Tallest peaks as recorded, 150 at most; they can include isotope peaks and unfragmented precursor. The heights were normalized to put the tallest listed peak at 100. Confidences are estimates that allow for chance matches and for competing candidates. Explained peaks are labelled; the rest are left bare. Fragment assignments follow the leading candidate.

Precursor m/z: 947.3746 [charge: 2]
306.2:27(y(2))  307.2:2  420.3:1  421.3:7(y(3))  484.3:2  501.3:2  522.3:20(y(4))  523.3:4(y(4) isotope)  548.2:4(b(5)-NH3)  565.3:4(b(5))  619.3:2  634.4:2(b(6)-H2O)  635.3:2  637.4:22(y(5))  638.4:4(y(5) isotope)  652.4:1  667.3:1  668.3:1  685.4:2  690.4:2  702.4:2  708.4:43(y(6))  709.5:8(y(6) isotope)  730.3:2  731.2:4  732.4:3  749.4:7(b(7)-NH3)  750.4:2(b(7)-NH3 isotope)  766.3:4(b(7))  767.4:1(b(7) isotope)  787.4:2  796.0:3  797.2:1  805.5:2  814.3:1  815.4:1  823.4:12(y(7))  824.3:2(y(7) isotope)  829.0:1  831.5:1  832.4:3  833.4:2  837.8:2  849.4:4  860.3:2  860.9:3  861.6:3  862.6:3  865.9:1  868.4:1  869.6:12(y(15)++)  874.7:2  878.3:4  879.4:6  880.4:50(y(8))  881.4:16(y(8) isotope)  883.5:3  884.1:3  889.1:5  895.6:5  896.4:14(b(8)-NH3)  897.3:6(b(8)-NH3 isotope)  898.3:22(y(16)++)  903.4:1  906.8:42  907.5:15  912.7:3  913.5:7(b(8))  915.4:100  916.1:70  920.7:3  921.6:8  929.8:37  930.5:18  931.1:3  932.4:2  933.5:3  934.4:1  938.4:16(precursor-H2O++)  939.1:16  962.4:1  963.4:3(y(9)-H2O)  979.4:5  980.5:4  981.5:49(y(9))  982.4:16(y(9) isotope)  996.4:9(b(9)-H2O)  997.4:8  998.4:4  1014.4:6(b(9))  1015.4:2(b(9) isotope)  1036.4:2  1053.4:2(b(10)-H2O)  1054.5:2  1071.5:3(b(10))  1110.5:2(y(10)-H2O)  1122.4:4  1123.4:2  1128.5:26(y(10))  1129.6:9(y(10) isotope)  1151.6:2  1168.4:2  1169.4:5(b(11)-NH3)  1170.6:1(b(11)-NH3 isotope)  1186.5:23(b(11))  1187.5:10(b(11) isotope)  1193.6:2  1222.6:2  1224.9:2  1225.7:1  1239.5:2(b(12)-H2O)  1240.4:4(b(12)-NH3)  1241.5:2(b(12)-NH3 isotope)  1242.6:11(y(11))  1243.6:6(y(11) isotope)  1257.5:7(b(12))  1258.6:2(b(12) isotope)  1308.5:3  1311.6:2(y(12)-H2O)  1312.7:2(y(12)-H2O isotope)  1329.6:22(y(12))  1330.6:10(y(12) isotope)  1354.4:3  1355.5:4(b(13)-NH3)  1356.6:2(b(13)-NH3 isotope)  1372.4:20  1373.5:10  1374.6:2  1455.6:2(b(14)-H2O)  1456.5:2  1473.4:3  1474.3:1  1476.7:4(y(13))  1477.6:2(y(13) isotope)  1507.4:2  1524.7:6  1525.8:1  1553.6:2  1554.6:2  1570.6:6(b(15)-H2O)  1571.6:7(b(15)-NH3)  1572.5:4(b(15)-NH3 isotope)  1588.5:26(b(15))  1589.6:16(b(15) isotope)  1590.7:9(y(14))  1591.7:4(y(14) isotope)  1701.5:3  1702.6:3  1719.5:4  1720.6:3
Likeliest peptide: VGM(+15.99)NM(+15.99)SNFTGDADTDMR
How sure: near certain
Other possibilities: n/a
Chemical formula: C73H116N22O31S3
Theoretical neutral mass: 1892.7339 Da
Precursor error: +0.4 ppm
Explained intensity: 55%
Cleavages seen: 15 of 16
Stretches of unproven order: M16-R17

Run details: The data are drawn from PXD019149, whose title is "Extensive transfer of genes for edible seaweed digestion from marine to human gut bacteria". The sample originates from Bacteroides thetaiotaomicron. Recorded for this sample: strain: 3731. Proteolytic enzyme: trypsin. For these measurements the instrument was LTQ Orbitrap Classic and fragmentation was done by CID. Fragment tolerance: 0.5 m/z.